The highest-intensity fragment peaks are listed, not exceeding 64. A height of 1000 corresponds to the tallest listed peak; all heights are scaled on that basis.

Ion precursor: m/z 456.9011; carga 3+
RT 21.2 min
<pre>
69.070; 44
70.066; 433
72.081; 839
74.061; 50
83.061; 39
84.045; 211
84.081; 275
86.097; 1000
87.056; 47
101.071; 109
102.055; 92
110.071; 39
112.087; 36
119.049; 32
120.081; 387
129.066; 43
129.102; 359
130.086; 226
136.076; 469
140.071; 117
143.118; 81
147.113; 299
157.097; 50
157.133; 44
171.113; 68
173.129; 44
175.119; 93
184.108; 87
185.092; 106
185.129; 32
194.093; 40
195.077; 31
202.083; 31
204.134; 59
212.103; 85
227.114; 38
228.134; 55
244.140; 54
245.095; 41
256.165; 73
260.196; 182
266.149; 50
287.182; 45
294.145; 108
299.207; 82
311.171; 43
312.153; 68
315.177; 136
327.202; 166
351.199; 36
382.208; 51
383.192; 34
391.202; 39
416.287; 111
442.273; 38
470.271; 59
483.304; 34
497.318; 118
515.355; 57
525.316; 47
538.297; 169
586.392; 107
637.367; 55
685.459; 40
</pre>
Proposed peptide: SRAPIYSNEFGK (confidence 0.99)
PTMs: none | Chemical formula: C61H93N17O19 | Matched intensity: 55% | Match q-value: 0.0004 | Observed mass: 1367.681 Da | Order taken from the database: S1-R2, P4-I5, Y6-E9
Assignments:
<pre>
69.070; 44 (?)
70.066; 433 (imm P)
72.081; 839 (?)
74.061; 50 (y1++)
83.061; 39 (?)
84.045; 211 (imm E-H2O)
84.081; 275 (imm K-NH3)
86.097; 1000 (imm L/I)
87.056; 47 (imm N)
101.071; 109 (?)
102.055; 92 (imm E)
110.071; 39 (?)
112.087; 36 (imm R-NH3)
119.049; 32 (?)
120.081; 387 (imm F)
129.066; 43 (?)
129.102; 359 (y1-H2O)
130.086; 226 (y1-NH3)
136.076; 469 (imm Y)
140.071; 117 (?)
143.118; 81 (?)
147.113; 299 (y1)
157.097; 50 (?)
157.133; 44 (?)
171.113; 68 (?)
173.129; 44 (?)
175.119; 93 (?)
184.108; 87 (?)
185.092; 106 (?)
185.129; 32 (?)
194.093; 40 (?)
195.077; 31 (?)
202.083; 31 (int SN)
204.134; 59 (y2)
212.103; 85 (?)
227.114; 38 (b2-NH3)
228.134; 55 (?)
244.140; 54 (b2)
245.095; 41 (?)
256.165; 73 (?)
260.196; 182 (?)
266.149; 50 (?)
287.182; 45 (a3)
294.145; 108 (?)
299.207; 82 (?)
311.171; 43 (?)
312.153; 68 (?)
315.177; 136 (b3)
327.202; 166 (?)
351.199; 36 (y3)
382.208; 51 (?)
383.192; 34 (?)
391.202; 39 (?)
416.287; 111 (?)
442.273; 38 (?)
470.271; 59 (?)
483.304; 34 (?)
497.318; 118 (a5)
515.355; 57 (?)
525.316; 47 (b5)
538.297; 169 (?)
586.392; 107 (?)
637.367; 55 (?)
685.459; 40 (?)
</pre>

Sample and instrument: The proteins had been digested by trypsin. How were the ions fragmented? By HCD.